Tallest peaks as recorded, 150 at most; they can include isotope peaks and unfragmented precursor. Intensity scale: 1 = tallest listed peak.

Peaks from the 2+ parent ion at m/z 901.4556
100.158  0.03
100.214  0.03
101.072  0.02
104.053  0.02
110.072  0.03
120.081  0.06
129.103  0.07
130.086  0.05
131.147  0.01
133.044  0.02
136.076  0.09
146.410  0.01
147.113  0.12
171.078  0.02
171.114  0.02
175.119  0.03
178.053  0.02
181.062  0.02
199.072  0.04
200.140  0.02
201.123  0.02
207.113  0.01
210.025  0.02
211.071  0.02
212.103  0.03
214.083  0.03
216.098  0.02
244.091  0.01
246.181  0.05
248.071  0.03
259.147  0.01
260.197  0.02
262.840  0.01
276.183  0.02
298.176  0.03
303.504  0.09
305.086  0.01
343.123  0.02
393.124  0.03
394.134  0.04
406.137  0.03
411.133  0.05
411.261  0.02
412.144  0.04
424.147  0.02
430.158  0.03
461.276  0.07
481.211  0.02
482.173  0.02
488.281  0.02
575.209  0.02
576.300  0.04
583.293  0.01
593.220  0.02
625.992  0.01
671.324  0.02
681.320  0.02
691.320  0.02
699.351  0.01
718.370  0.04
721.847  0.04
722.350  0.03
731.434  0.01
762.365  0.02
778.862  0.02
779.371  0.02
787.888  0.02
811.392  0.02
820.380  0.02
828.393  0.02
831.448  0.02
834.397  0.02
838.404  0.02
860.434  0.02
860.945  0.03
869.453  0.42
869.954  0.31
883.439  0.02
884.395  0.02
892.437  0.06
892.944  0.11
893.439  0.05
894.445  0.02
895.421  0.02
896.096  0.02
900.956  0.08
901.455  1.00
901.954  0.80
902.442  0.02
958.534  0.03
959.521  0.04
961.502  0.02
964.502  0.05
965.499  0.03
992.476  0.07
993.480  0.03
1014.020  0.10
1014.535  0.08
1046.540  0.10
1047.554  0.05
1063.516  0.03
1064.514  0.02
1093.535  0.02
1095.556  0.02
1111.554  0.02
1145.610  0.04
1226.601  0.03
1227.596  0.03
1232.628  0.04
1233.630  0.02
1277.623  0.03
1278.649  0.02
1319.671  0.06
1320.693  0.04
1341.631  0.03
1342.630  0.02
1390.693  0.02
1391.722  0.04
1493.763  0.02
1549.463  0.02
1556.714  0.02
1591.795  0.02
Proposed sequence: RFPLM[Oxidation]GFVFDDTNVK
Reliability: high
Molecular formula: C83H124N20O23S; Monoisotopic mass: 1800.8869 Da; Mass error: +5.4 ppm; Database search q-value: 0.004; Source protein: Putative aldouronate transport system substrate-binding protein (DFP98_115177, A0A3D9JN80); Position in protein: 460-474; Neutral mass: 1800.897 Da; Specificity: one end was not made by the enzyme; Residues the ladder does not order: R1-G6, F7-V8
Interpreted peaks: immonium M 104.053, immonium F 120.081, y1-H2O+ 129.103, y1-NH3+ 130.086, y1+ 147.113, y2+ 246.181, a2+ 276.183, y4+ 461.276, y5+ 576.300, b11++ 671.324, y6+ 691.320, b6+ 718.370, b12++ 721.847, b12++ 13C 722.350, b13++ 778.862, y7-H2O+ 820.380, b14++ 828.393, y7+ 838.404, prec-CH4SO++ 869.453, prec-CH4SO++ 13C 869.954, prec-H2O++ 892.437, prec-NH3++ 892.944, prec-NH3++ 13C 893.439, prec++ 901.455, prec++ 13C 901.954, b8+ 964.502, b8+ 13C 965.499, b9+ 1111.554, b10+ 1226.601, b10+ 13C 1227.596, b11-CH4SO+ 1277.623, b11+ 1341.631, b11+ 13C 1342.630, b13+ 1556.714, b14-CH4SO+ 1591.795

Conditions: Sample source (organism): Cohnella sp. The sample: strain: 56 VKM B-36720; genome: JAZDQE000000000; material: culture supernatant (secretome); extract: in-gel tryptic digest. Proteolysis: trypsin. MS2 spectra: HCD, acquired on Q Exactive HF.